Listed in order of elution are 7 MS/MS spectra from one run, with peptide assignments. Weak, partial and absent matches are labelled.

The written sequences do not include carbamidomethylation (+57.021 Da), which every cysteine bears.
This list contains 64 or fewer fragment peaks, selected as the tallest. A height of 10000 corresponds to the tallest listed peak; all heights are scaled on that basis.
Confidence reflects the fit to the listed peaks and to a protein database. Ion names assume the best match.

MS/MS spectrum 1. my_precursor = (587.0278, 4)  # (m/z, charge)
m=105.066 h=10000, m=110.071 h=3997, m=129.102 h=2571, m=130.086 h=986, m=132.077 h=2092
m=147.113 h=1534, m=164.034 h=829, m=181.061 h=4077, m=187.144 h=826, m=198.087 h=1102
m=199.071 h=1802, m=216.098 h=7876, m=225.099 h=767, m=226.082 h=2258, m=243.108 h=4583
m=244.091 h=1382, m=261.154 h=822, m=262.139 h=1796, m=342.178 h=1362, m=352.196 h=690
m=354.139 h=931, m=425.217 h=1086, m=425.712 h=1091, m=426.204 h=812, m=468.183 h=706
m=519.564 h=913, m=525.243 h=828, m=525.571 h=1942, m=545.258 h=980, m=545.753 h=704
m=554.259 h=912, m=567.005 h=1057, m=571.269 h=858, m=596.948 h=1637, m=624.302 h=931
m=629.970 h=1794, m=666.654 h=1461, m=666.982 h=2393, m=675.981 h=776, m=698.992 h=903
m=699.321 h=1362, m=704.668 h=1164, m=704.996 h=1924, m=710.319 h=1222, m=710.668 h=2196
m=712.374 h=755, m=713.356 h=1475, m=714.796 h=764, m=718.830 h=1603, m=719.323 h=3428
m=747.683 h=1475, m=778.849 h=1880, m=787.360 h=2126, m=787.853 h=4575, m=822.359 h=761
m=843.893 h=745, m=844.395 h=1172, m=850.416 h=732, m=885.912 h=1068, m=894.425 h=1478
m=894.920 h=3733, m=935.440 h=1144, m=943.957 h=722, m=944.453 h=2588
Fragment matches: 147.11 -> y1; 262.14 -> y2; 713.36 -> y6; 850.42 -> y7; 425.71 -> y7^2; 554.26 -> y9^2; 719.32 -> y12^2; 787.85 -> y13^2; 525.57 -> y13^3; 844.40 -> y14^2; 894.92 -> y15^2; 596.95 -> y15^3; 944.45 -> y16^2; 629.97 -> y16^3; 710.67 -> y18^3; 216.10 -> b2; 129.10 -> y1-H2O; 130.09 -> y1-NH3; 545.26 -> y9-H2O^2; 545.75 -> y9-NH3^2; 710.32 -> y12-H2O^2; 778.85 -> y13-H2O^2; 885.91 -> y15-H2O^2; 935.44 -> y16-H2O^2; 198.09 -> b2-H2O; 199.07 -> b2-NH3; 225.10 -> HS internal; 243.11 -> QN internal; 244.09 -> QD internal; 342.18 -> NQV internal; 352.20 -> TIH internal; 468.18 -> HSQD internal; 110.07 -> Imm-H
Best match: SQNQVTIHSQDQEHGHKEN[Deamidated]K
Conf.: 0.98
Other contenders: -

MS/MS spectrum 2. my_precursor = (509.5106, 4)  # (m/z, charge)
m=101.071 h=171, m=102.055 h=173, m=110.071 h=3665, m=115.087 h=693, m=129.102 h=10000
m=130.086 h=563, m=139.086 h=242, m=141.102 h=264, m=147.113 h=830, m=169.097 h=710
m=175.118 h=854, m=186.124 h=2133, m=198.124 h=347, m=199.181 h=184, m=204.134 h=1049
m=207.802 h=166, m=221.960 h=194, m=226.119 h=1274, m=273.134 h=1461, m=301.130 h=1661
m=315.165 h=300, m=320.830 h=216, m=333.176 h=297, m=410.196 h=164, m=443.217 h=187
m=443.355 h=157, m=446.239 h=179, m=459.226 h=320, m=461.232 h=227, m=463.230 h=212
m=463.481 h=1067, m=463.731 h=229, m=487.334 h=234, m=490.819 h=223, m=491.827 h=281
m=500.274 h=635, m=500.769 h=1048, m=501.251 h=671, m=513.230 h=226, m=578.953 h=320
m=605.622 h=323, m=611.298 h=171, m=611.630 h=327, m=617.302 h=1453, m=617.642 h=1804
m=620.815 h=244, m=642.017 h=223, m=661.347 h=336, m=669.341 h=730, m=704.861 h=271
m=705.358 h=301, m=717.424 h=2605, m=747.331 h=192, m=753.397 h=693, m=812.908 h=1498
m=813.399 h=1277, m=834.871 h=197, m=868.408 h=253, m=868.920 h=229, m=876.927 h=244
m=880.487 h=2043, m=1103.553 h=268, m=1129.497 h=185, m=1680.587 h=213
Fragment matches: 147.11 -> y1; 204.13 -> y2; 333.18 -> y3; 461.23 -> y4; 661.35 -> y6; 1103.55 -> y10; 620.82 -> y11^2; 669.34 -> y12^2; 704.86 -> y13^2; 812.91 -> y15^2; 876.93 -> y16^2; 617.30 -> y17^3; 463.23 -> y17^4; 186.12 -> b2; 611.30 -> b17^3; 129.10 -> y1-H2O; 130.09 -> y1-NH3; 315.17 -> y3-H2O; 443.22 -> y4-H2O; 868.41 -> y16-NH3^2; 169.10 -> b2-NH3; 513.23 -> PQSEA internal; 101.07 -> Imm-Q; 102.06 -> Imm-E; 110.07 -> Imm-H; 611.63 -> b17^3 13C; 617.64 -> y17^3 13C; 705.36 -> y13^2 13C
Best match: GKPQSEAPHGKQESLQEGK
Conf.: 0.99
Other contenders: -

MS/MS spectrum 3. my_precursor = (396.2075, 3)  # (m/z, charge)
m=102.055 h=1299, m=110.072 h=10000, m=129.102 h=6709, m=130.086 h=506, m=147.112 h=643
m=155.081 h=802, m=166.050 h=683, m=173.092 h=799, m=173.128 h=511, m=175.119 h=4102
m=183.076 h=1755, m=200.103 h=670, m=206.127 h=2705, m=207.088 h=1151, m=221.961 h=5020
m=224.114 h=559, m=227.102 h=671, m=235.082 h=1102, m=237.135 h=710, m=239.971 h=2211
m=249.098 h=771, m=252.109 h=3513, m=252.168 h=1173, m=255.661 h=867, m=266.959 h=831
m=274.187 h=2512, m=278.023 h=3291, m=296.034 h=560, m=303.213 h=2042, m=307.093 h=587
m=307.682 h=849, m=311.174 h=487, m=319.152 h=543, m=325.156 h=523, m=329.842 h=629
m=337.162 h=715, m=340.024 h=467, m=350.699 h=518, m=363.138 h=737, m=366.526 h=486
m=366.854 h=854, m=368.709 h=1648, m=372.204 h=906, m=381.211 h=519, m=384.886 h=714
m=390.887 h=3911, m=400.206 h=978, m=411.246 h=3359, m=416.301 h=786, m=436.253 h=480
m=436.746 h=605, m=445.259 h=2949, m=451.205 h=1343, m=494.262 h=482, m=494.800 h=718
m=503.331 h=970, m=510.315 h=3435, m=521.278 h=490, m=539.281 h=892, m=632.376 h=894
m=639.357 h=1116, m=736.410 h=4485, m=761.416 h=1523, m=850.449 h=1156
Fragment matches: 175.12 -> y1; 274.19 -> y2; 411.25 -> y3; 206.13 -> y3^2; 510.32 -> y4; 255.66 -> y4^2; 639.36 -> y5; 736.41 -> y6; 368.71 -> y6^2; 850.45 -> y7; 494.26 -> y8^2; 329.84 -> y8^3; 200.10 -> b2; 337.16 -> b3; 451.21 -> b4; 311.17 -> y5-H2O^2; 183.08 -> b2-NH3; 319.15 -> b3-H2O; 224.11 -> HN-CO internal; 227.10 -> PE internal; 237.14 -> VH internal; 252.11 -> HN internal; 102.06 -> Imm-E; 110.07 -> Imm-H
Best match: AQHNPEVHVR
Conf.: 0.99
Other contenders: -
Likely interfering peptide: EAVKEESIKR [z=3] - 303.21 -> y2; 416.30 -> y3; 503.33 -> y4; 632.38 -> y5; 761.42 -> y6

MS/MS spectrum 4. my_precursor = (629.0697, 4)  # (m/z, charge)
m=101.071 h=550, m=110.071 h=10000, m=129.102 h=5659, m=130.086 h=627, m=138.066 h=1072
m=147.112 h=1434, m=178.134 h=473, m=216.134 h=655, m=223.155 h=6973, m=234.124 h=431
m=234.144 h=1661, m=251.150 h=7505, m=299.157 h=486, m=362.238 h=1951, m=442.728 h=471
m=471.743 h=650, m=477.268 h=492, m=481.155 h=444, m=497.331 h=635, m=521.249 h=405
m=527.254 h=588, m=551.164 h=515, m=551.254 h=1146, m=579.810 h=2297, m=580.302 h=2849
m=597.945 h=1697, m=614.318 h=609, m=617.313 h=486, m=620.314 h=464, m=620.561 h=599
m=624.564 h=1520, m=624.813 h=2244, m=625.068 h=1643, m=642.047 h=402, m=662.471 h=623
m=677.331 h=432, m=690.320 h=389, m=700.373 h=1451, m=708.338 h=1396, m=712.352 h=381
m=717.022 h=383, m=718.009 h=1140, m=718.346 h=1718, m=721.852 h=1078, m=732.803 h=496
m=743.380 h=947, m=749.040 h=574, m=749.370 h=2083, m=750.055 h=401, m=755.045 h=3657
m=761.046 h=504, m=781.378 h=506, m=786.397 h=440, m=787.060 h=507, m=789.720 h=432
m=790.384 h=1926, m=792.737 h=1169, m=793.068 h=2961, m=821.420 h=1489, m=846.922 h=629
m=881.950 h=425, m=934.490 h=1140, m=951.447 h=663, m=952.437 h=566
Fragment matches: 147.11 -> y1; 234.14 -> y2; 362.24 -> y3; 477.27 -> y4; 614.32 -> y5; 471.74 -> y8^2; 721.85 -> y12^2; 790.38 -> y13^2; 527.25 -> y13^3; 846.92 -> y14^2; 717.02 -> y18^3; 755.05 -> y20^3; 792.74 -> y21^3; 251.15 -> b2; 708.34 -> b7; 821.42 -> b8; 786.40 -> b14^2; 718.01 -> b19^3; 789.72 -> b21^3; 129.10 -> y1-H2O; 130.09 -> y1-NH3; 216.13 -> y2-H2O; 299.16 -> y5-NH3^2; 781.38 -> y13-H2O^2; 690.32 -> b7-H2O; 223.16 -> a2; 624.56 -> precursor-H2O^4; 624.81 -> precursor-NH3^4; 101.07 -> Imm-Q; 110.07 -> Imm-H; 625.07 -> precursor-NH3^4 13C; 718.35 -> b19^3 13C; 793.07 -> y21^3 13C
Best match: HLGGSQQLLHN[Deamidated]KQEGRDHDKSK
Conf.: 0.70
Other contenders: HLGGSQQLLHNKQ[Deamidated]EGRDHDKSK (prob. 0.30)

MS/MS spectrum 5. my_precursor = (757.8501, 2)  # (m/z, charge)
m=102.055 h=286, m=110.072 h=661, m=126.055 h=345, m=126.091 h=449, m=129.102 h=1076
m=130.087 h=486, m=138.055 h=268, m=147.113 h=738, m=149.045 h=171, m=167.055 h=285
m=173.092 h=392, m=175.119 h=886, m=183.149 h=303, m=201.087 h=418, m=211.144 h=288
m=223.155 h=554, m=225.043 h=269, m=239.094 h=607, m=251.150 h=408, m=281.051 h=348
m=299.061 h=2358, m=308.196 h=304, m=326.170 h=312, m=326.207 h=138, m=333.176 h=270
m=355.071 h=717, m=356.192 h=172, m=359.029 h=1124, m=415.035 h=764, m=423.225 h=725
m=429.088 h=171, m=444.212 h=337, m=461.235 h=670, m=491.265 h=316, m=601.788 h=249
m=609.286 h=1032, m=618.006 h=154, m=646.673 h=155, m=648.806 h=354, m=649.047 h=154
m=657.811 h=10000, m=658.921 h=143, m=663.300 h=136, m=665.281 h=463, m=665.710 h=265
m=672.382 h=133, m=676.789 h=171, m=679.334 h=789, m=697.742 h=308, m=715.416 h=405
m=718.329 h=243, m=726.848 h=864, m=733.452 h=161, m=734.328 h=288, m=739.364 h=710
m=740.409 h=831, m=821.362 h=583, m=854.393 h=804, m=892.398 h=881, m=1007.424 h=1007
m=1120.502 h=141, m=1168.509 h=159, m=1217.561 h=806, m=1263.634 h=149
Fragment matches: 147.11 -> y1; 333.18 -> y3; 461.24 -> y4; 663.30 -> y6; 734.33 -> y7; 821.36 -> y8; 892.40 -> y9; 1007.42 -> y10; 1120.50 -> y11; 1217.56 -> y12; 609.29 -> y12^2; 657.81 -> y13^2; 201.09 -> b2; 129.10 -> y1-H2O; 130.09 -> y1-NH3; 444.21 -> y4-NH3; 648.81 -> y13-H2O^2; 173.09 -> a2; 183.15 -> PL-CO internal; 211.14 -> PL internal; 308.20 -> PPL internal; 326.17 -> PLN[Deamidated] internal; 423.23 -> PPLN[Deamidated] internal; 102.06 -> Imm-E
Best match: AEPPLN[Deamidated]ASASDQGEK
Conf.: 0.99
Other contenders: -

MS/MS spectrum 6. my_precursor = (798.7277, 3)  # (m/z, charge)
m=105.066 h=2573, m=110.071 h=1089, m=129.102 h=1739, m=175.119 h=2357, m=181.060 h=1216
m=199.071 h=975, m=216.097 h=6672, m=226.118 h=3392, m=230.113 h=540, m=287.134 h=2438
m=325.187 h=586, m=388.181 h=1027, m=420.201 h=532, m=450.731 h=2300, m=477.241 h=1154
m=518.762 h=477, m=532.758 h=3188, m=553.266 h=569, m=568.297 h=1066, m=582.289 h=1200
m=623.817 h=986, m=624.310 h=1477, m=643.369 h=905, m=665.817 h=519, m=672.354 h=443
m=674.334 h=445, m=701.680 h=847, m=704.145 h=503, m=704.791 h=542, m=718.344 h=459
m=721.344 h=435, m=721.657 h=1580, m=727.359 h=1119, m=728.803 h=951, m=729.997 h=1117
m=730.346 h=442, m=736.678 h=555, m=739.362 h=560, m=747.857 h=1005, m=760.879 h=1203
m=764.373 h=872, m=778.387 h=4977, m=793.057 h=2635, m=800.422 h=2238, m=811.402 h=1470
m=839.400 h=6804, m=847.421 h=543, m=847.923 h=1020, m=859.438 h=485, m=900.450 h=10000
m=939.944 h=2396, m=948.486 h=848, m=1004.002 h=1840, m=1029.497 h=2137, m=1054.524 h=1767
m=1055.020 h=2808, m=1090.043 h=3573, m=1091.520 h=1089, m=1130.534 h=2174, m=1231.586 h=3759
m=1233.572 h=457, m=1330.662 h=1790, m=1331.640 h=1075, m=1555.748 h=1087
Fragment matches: 175.12 -> y1; 643.37 -> y5; 900.45 -> y7; 450.73 -> y7^2; 1029.50 -> y8; 1130.53 -> y9; 1231.59 -> y10; 1330.66 -> y11; 1555.75 -> y13; 778.39 -> y13^2; 939.94 -> y16^2; 1004.00 -> y17^2; 1054.52 -> y18^2; 1090.04 -> y19^2; 216.10 -> b2; 287.13 -> b3; 388.18 -> b4; 839.40 -> b8; 420.20 -> b8^2; 532.76 -> b10^2; 582.29 -> b11^2; 747.86 -> b14^2; 721.34 -> y12-NH3^2; 199.07 -> b2-NH3; 623.82 -> b12-H2O^2; 624.31 -> b12-NH3^2; 674.33 -> b13-H2O^2; 739.36 -> b14-NH3^2; 811.40 -> a8; 793.06 -> precursor-NH3^3; 226.12 -> PQ internal; 325.19 -> PQV internal; 110.07 -> Imm-H; 1055.02 -> y18^2 13C
Best match: SQATKGEHPQVTTEPCGPWKR
Conf.: 0.99
Other contenders: -

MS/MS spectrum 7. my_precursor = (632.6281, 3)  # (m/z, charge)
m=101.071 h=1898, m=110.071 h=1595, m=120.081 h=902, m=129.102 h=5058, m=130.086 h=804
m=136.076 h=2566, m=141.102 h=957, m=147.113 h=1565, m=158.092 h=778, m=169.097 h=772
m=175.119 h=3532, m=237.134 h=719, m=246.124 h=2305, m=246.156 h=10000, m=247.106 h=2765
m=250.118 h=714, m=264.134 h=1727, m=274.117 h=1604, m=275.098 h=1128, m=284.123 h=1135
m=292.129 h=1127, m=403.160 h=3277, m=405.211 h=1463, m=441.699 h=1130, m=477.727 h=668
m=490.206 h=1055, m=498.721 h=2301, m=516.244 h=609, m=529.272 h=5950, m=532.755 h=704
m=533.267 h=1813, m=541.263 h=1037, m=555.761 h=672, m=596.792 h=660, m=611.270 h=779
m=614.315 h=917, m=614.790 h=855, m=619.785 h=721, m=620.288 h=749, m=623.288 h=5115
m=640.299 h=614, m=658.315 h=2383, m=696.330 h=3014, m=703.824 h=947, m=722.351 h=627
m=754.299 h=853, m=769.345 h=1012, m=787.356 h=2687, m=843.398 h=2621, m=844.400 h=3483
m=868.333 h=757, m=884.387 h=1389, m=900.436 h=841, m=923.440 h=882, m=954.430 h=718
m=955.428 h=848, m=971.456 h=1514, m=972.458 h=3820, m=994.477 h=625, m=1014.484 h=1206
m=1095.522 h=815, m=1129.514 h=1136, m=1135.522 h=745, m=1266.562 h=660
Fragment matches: 175.12 -> y1; 246.16 -> y2; 529.27 -> y5; 658.32 -> y6; 787.36 -> y7; 900.44 -> y8; 1014.48 -> y9; 1129.51 -> y10; 1266.56 -> y11; 884.39 -> y15^2; 441.70 -> b7^2; 498.72 -> b8^2; 619.79 -> b10^2; 158.09 -> y1-NH3; 640.30 -> y6-H2O; 769.35 -> y7-H2O; 490.21 -> b8-NH3^2; 611.27 -> b10-NH3^2; 284.12 -> PAD internal; 754.30 -> PMSWHD internal; 110.07 -> Imm-H; 620.29 -> b10^2 13C
Best match: KPMSWHDNLEEPADAR
Conf.: 0.99
Other contenders: -
Likely interfering peptide: QYQFYQTER [z=2] - 292.13 -> b2; 405.21 -> y3; 533.27 -> y4; 696.33 -> y5; 843.40 -> y6; 971.46 -> y7

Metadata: The sample was obtained from Homo sapiens. Protein cleavage by trypsin. Fragmentation = HCD.